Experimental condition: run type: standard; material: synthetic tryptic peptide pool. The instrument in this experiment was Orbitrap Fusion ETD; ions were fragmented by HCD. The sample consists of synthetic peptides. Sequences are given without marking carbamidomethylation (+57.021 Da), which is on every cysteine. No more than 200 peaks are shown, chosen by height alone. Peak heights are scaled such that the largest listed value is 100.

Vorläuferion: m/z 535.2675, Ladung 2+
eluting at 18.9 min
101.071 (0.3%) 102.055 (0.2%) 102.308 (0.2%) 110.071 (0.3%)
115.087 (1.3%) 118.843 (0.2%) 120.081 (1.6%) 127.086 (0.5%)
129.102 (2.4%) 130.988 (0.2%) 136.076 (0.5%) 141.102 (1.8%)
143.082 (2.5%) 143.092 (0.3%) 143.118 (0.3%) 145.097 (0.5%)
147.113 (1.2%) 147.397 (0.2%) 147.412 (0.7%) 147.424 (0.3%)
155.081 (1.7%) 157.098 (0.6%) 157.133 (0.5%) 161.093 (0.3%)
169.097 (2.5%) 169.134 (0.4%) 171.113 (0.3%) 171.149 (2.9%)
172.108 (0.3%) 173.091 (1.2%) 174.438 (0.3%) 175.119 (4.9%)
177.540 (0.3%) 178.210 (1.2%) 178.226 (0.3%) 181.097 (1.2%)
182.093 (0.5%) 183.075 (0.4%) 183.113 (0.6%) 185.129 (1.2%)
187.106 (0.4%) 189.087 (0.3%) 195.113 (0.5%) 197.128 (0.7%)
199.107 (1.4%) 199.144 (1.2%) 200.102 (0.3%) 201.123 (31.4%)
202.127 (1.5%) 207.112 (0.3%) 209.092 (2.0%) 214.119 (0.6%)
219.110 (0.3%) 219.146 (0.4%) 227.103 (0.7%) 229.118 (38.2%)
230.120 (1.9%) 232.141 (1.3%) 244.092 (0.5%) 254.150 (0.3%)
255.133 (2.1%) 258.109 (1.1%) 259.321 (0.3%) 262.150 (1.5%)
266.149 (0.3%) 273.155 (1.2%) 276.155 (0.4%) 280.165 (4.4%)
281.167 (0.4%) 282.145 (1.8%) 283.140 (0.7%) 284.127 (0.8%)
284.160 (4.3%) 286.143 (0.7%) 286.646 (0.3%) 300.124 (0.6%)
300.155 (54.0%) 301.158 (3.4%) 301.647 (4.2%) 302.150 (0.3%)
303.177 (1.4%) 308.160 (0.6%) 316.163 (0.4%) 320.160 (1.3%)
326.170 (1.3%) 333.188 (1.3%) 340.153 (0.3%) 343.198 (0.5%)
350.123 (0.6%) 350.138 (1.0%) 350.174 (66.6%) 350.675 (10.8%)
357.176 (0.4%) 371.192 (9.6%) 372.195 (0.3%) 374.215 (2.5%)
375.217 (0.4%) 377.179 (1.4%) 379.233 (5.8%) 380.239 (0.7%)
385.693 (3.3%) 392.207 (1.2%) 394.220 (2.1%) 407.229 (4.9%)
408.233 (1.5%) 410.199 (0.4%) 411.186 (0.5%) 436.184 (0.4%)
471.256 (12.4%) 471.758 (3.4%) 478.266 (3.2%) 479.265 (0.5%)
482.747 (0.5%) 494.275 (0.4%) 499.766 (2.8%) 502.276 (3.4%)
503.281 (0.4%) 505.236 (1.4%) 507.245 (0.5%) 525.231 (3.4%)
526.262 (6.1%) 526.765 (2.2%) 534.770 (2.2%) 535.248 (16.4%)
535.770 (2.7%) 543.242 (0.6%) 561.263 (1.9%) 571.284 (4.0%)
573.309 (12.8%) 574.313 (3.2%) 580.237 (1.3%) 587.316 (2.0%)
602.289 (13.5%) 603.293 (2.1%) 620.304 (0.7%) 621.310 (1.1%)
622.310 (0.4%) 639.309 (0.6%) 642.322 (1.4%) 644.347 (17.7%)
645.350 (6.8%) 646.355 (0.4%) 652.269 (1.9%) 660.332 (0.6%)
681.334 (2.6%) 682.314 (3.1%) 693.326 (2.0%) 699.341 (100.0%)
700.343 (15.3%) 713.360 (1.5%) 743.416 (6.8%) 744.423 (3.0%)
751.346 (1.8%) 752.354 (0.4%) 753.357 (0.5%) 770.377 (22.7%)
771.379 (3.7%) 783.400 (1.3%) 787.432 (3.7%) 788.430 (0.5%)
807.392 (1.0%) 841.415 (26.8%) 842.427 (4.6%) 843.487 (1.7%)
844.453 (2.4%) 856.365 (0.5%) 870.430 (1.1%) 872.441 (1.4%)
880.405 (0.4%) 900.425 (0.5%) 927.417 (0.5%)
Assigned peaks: y1 +R = 175.119; y3 +SD = 377.179; y4 +Q = 505.236; y5 +P = 602.289; y5++ = 301.647; y6 +P = 699.341; y6++ = 350.174; y7 +A = 770.377; y7++ = 385.693; y8 +A = 841.415; b2 +DL = 229.118; b3 +A = 300.155; b4 +A = 371.192; y6-H2O = 681.334; y6-NH3 = 682.314; y7-NH3 = 753.357; b3-H2O = 282.145; a2 = 201.123; a4 = 343.198; parent-H2O++ = 526.262; internal AA-CO = 115.087; internal AP-CO = 141.102; internal AA = 143.082; internal LA-CO = 157.133; internal AP = 169.097; internal LA = 185.129; internal PP = 195.113; internal APP = 266.149; internal PPQS = 410.199; internal PPQSD = 525.231; imm Q = 101.071; a2 13C = 202.127; b2 13C = 230.120; b3 13C = 301.158; y5++ 13C = 302.150; y6++ 13C = 350.675; b4 13C = 372.195; parent-H2O++ 13C = 526.765; y5 13C = 603.293; y6 13C = 700.343; y7 13C = 771.379; y8 13C = 842.427
Suggested sequence: DLAAPPQSDR - 99%
Modifications: none
Formula: C44H72N14O17
Monoisotopic mass: 1068.5200 Da
Mass error: +0.4 ppm
Bonds covered: 7 of 9